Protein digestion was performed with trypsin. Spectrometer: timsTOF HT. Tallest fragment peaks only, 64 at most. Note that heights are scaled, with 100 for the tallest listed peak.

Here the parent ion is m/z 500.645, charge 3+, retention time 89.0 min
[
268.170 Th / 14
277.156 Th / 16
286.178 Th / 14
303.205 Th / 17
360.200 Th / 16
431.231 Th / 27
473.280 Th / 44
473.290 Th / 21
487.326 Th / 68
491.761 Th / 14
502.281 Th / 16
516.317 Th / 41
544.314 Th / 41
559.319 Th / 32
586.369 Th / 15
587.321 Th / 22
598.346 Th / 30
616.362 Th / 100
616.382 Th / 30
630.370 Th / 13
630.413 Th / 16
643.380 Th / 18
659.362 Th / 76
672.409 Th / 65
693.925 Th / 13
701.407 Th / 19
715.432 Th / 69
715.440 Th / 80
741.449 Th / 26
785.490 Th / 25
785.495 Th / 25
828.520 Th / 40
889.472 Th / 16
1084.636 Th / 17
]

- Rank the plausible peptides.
  * LKPGLYLVEALVGK [0.99]

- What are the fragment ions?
  303.21 y3 +VGK, 487.33 y5 +AL, 616.36 y6 +E, 715.43 y7 +V, 828.52 y8 +L, 693.93 y13 2+, 672.41 b6, 785.49 b7 +L, 1084.64 b10 +VEA, 286.18 y3-NH3, 598.35 y6-H2O, 544.31 y10-NH3 2+, 277.16 internal LY, 431.23 internal PGLY, 643.38 internal PGLYLV

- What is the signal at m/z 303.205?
  The m/z 303.205 peak is y3, meaning the last 3 residues (VGK), charge 1+.